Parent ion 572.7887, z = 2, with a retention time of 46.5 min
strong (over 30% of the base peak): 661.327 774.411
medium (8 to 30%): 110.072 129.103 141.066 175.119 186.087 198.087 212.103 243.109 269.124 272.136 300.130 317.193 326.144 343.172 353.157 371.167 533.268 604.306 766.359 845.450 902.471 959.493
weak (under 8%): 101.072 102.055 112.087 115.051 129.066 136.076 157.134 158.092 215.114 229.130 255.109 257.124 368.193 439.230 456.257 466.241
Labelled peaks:
175.119: y1
317.193: y3
533.268: y5
604.306: y6
661.327: y7
774.411: y8
845.450: y9
902.471: y10
959.493: y11
115.051: b2
186.087: b3
243.109: b4
300.130: b5
371.167: b6
229.130: y2-NH3
353.157: b6-H2O
466.241: b7-H2O
158.092: a3
215.114: a4
272.136: a5
343.172: a6
101.072: int. GA-CO
129.066: int. GA
257.124: int. AGGA
102.055: imm E
112.087: imm R-NH3
Candidate: GGAGGAIGASEAAR (prob. 0.99)
Mods: none
Calculated monoisotopic mass: 1143.5632 Da
Error: -0.4 ppm
Share of listed intensity explained: 76%
Bonds covered: 10 of 13
Source protein: Tripartite tricarboxylate transporter family receptor (L490_3873, A0ABR4RAC9)
Position in protein: 71-84

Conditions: Sampled organism(s): Bordetella bronchiseptica. The sample: material: cells; medium: Stainer-Scholte medium. Proteins were subjected to digestion with trypsin. Source instrument: Q Exactive.